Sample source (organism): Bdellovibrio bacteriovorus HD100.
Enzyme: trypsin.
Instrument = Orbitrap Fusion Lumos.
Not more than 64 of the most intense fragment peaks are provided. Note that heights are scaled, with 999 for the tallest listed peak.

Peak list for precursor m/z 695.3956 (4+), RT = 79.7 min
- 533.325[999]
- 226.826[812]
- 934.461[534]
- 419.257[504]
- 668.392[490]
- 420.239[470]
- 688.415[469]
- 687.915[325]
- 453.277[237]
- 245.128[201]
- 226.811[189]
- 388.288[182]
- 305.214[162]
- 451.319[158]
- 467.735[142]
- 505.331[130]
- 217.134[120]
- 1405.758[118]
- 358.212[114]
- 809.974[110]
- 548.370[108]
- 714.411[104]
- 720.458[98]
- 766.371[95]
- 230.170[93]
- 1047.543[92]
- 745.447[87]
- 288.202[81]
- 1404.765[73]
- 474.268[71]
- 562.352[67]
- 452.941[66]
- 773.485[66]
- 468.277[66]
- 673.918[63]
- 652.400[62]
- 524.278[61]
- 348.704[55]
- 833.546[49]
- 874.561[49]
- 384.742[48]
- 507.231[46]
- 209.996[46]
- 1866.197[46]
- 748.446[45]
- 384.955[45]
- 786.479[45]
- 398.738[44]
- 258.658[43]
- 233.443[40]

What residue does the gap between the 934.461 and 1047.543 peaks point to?
The gap amounts to 113.082; the matching residue is leucine or isoleucine (L/I) at residue mass 113.084.

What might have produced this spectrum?
[+304.2071]-NPPTVEK[+304.2071]PFIIPAYEGEIR
Confidence in the match: 99%

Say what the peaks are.
| m/z | ion |
|---|---|
| 288.202 | y2 |
| 305.214 | cleaved tag |
| 358.212 | internal-PFI |
| 419.257 | b1 |
| 467.735 | y8(2+) |
| 474.268 | y4 |
| 524.278 | y9(2+) |
| 687.915 | b7(2+) |
| 688.415 | b7(2+) M+1 |
| 714.411 | b4 |
| 766.371 | y6 |
| 809.974 | b9(2+) |
| 934.461 | y8 |
| 1047.543 | y9 |
| 1404.765 | y12 |
| 1405.758 | y12 M+1 |

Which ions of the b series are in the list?
b1, b4, b7 and b9.

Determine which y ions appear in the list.
y2, y4, y6, y8, y9 and y12.

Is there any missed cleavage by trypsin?
None present.